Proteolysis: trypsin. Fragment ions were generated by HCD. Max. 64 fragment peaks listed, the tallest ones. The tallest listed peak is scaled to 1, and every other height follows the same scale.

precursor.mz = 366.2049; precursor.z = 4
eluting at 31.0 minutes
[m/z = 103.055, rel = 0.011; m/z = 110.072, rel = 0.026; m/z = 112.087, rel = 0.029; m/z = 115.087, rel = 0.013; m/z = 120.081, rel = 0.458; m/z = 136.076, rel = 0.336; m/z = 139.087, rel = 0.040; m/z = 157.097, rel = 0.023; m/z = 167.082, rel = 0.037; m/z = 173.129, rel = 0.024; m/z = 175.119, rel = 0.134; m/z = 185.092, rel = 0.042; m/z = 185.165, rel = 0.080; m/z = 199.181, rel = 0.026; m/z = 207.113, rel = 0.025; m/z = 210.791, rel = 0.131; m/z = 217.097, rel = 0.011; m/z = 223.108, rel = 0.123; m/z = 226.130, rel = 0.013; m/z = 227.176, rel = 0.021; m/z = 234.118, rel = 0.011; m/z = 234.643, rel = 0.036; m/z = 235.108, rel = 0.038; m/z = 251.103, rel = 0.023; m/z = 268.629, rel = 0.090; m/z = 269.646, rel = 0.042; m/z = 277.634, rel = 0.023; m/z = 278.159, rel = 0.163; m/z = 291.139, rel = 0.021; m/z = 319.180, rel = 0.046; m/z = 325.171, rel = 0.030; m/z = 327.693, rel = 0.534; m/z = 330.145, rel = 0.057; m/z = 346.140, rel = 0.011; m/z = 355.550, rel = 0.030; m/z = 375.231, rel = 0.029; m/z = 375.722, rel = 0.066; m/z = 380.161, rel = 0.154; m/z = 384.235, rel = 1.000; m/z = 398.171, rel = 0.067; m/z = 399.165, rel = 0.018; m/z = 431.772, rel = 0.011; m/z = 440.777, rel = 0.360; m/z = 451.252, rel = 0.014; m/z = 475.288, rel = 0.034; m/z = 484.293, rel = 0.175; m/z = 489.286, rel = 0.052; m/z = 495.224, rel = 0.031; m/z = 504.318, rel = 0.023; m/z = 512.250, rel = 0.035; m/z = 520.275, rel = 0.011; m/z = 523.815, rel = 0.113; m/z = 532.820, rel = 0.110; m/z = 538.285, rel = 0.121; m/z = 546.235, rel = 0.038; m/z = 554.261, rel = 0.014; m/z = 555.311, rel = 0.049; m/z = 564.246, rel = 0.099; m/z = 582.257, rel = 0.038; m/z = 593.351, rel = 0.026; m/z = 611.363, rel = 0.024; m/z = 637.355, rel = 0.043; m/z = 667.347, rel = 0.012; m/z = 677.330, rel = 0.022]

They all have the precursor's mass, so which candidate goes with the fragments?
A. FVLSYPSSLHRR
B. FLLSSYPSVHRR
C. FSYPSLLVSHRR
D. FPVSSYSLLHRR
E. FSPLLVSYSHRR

C, sequence FSYPSLLVSHRR. The matched b and y ions number 2 for A, 3 for B, 14 for C, 2 for D and 5 for E.

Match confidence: high, 99%
Identified fragments:
175.12: y1 +R
234.64: y3 2+ +HR
555.31: y4 +S
278.16: y4 2+
327.69: y5 2+ +V
384.24: y6 2+ +L
440.78: y7 2+ +L
484.29: y8 2+ +S
532.82: y9 2+ +P
355.55: y9 3+
235.11: b2 +FS
398.17: b3 +Y
495.22: b4 +P
582.26: b5 +S
451.25: y3-NH3
226.13: y3-NH3 2+
538.29: y4-NH3
269.65: y4-NH3 2+
637.36: y5-NH3
319.18: y5-NH3 2+
375.23: y6-H2O 2+
375.72: y6-NH3 2+
431.77: y7-H2O 2+
475.29: y8-H2O 2+
523.82: y9-H2O 2+
217.10: b2-H2O
380.16: b3-H2O
564.25: b5-H2O
677.33: b6-H2O
207.11: a2
554.26: a5
157.10: internal-PS-CO
167.08: internal-PS-H2O
185.09: internal-PS
199.18: internal-LL-CO
223.11: internal-SY-CO
227.18: internal-LL
251.10: internal-SY
110.07: imm(H)
112.09: imm(R-NH3)
120.08: imm(F)
136.08: imm(Y)